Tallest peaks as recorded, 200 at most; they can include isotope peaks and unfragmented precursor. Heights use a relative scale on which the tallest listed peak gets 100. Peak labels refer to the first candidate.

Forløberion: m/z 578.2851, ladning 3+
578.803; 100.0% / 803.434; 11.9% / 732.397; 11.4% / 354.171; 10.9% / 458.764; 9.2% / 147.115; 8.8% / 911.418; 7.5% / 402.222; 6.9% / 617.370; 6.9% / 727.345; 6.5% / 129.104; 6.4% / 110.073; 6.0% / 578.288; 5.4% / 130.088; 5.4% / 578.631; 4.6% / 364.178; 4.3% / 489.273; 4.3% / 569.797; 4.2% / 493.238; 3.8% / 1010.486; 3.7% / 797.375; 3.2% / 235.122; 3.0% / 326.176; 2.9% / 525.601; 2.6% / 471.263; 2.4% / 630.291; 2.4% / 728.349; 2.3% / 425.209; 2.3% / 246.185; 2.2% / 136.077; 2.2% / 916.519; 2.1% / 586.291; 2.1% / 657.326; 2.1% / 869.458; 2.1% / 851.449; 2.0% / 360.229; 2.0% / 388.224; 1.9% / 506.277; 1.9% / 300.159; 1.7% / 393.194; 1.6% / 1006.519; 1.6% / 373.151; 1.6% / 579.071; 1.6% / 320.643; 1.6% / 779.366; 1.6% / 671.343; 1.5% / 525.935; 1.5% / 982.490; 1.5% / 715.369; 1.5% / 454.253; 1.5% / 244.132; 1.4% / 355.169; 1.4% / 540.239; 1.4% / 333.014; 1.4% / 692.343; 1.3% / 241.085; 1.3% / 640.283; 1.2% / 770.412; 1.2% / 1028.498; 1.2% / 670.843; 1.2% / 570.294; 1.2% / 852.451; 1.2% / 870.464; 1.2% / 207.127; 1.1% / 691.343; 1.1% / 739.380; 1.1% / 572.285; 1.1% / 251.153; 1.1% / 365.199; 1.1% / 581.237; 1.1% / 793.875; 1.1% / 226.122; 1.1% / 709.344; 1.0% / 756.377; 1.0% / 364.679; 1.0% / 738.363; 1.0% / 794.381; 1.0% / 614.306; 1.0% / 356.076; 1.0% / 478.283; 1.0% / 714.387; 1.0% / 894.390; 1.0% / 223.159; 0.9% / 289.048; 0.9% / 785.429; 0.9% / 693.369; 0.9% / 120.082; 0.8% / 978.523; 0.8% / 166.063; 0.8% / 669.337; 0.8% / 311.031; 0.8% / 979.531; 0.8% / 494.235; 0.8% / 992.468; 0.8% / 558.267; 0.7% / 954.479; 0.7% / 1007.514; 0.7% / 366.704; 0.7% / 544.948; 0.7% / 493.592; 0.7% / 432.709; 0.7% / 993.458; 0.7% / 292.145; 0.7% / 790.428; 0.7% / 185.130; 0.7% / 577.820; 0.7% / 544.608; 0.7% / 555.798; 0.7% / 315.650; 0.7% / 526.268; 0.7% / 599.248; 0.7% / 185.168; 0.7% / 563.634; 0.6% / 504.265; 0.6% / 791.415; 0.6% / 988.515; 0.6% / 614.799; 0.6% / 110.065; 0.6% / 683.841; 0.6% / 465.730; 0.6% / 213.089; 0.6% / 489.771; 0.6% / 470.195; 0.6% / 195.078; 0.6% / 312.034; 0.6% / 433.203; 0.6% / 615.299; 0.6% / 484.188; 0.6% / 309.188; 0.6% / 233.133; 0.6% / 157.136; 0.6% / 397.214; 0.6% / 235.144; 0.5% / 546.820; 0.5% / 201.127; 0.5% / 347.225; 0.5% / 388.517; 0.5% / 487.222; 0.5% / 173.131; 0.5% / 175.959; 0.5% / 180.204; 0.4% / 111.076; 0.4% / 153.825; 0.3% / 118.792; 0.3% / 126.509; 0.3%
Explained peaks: y1 (147.115), y5 (493.238), y6 (630.291), y6^2 (315.650), y7 (727.345), y7^2 (364.178), y8^2 (432.709), y11^2 (614.306), y12^2 (670.843), y13^2 (739.380), y14^3 (525.601), y15^3 (544.608), b4 (393.194), b5 (506.277), b6 (669.337), b7 (756.377), b8 (869.458), b9 (1006.519), b15^2 (793.875), y1-18 (129.104), y1-17 (130.088), y2-18 (244.132), y7-18 (709.344), y7-18^2 (355.169), b6-18^2 (326.176), b7-18 (738.363), b8-18 (851.449), b9-18 (988.515), b13-18^2 (683.841), a4 (365.199), a5 (478.283), a9 (978.523), p-18^3 (572.285), p^3 (578.288), GPH internal (292.145), PHGSSD internal (581.237), imm H (110.073), imm Y (136.077), imm H iso1 (111.076), y7^2 iso1 (364.679), y14^3 iso1 (525.935), y14^3 iso2 (526.268), y12^2 iso1 (671.343), y7 iso1 (728.349), b15^2 iso1 (794.381), b8-18 iso1 (852.451), b8 iso1 (870.464), a9 iso1 (979.531), b9 iso1 (1007.514)
Proposed sequence: TGPHIYSIHPHGSSDK
Match confidence: near certain, 99%
Mods: none; Elemental formula: C76H113N23O24; Precursor error: +0.3 ppm; Share of listed intensity explained: 27%; Taxon: Drosophila melanogaster; Observed mass: 1731.833 Da; Order taken from the database: G12-D15

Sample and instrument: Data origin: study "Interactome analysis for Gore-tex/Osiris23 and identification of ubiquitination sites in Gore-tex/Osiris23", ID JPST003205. Sample source (organism): Drosophila melanogaster. Experimental condition: strain: Schneider 2 (S2) cells; material: cultured cells; medium: Sf-900II serum-free medium. Enzymatic digestion was performed using trypsin.